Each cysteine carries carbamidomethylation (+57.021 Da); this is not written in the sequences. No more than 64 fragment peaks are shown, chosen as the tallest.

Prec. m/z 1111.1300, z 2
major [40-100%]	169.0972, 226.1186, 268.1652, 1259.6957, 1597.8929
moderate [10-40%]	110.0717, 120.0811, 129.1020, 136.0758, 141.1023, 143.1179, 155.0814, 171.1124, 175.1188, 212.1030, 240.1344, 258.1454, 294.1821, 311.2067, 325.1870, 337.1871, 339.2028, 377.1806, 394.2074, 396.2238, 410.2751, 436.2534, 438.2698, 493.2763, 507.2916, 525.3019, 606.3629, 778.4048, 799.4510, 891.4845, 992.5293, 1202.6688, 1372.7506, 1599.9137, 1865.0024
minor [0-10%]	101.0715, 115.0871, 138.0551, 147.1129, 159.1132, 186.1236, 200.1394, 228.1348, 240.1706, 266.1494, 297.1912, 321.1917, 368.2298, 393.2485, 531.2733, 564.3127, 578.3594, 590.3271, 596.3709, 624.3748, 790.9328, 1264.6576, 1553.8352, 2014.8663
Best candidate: GLSVPAVPGALGPLTITSSAVTGR
Confidence: 90%
Modified residues: none
Molecular formula: C98H169N27O31
Calculated monoisotopic mass: 2220.2478 Da
Precursor mass error: -1.1 ppm
Share of listed intensity explained: 68%
Bond coverage: 11 of 23
Species: Homo sapiens
Assigned peaks: 141.1023: internal PA-CO, 143.1179: a2, 155.0814: internal PG, 169.0972: internal PA, 171.1124: b2, 175.1188: y1, 226.1186: internal PGA, 240.1344: b3-H2O, 258.1454: b3, 268.1652: internal VPA, 325.1870: internal AVPG, 339.2028: b4-H2O, 396.2238: internal PGALG, 436.2534: b5-H2O, 493.2763: internal PAVPGA, 507.2916: b6-H2O, 525.3019: b6, 590.3271: y6, 606.3629: b7-H2O, 624.3748: b7, 778.4048: y8, 790.9328: y17-NH3^2+, 799.4510: y17^2+, 891.4845: y9, 992.5293: y10, 1202.6688: y12, 1259.6957: y13, 1597.8929: y17

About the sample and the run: This one is from Homo sapiens. MS/MS fragmentation: HCD.